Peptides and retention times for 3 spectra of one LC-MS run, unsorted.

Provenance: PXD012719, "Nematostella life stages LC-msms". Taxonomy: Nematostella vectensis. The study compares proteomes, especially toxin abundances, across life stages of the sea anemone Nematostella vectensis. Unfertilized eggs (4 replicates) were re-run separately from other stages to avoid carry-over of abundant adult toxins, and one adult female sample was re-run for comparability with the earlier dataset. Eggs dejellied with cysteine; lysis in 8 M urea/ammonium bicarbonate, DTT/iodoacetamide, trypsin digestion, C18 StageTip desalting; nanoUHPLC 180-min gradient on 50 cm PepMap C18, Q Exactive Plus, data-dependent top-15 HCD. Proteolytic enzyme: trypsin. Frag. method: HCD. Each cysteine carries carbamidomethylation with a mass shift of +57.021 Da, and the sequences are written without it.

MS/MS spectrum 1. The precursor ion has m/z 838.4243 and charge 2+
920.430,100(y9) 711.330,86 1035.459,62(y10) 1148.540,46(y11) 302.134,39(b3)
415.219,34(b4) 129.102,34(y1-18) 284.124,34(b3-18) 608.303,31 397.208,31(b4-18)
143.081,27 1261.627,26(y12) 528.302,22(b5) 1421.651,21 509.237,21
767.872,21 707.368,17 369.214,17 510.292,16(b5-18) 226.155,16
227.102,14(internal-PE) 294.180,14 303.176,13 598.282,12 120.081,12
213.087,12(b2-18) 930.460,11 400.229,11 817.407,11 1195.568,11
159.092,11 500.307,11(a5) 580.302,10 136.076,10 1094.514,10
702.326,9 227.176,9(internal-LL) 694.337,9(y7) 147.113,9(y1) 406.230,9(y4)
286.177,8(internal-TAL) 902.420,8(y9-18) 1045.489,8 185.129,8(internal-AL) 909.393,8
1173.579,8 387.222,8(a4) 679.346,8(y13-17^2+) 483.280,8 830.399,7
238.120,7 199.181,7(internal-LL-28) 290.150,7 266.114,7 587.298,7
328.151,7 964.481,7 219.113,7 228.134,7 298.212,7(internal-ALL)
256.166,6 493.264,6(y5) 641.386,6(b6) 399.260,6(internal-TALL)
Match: ETALLIDPENSSSATK
Posterior probability: 0.99
Next best: none found
Recorded at 77.0 min

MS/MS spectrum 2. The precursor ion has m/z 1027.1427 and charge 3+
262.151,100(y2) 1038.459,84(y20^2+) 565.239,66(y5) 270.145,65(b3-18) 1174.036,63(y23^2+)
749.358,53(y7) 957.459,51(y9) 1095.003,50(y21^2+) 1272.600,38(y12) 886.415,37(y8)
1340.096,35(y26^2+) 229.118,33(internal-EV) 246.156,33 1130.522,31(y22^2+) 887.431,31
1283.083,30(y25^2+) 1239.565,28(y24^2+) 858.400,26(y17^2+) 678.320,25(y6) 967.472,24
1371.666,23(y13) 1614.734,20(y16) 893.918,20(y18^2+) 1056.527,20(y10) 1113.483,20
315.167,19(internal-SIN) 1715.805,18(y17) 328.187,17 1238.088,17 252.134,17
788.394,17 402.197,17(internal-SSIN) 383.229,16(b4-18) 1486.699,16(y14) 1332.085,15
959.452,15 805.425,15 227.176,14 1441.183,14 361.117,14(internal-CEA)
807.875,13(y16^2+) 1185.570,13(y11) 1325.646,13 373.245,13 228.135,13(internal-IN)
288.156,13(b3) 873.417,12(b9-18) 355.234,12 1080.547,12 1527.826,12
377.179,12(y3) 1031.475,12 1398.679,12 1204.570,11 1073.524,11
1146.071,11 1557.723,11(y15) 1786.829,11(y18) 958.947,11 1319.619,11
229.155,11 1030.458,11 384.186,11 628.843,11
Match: ISSINSMSAICEATGADVSEVAHAIGMDSR
Posterior probability: 0.99
Next best: none found
Recorded at 132.3 min

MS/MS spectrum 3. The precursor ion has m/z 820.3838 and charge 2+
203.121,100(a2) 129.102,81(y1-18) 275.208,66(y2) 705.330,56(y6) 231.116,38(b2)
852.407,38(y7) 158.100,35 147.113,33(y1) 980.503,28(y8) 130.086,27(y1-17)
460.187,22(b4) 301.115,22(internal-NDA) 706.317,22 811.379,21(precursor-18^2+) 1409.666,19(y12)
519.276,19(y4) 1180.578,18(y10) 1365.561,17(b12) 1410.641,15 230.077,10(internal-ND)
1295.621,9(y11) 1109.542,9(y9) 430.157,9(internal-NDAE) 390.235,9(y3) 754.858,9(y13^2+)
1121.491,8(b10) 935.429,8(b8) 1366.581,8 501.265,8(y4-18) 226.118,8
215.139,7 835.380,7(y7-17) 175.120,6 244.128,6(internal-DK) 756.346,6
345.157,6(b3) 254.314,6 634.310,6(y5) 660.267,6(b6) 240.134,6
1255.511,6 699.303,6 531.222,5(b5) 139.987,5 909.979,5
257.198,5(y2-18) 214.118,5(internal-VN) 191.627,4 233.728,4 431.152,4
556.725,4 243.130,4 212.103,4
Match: MVNDAEKFADEDKK
Posterior probability: 0.99
Next best: none found
Recorded at 49.3 min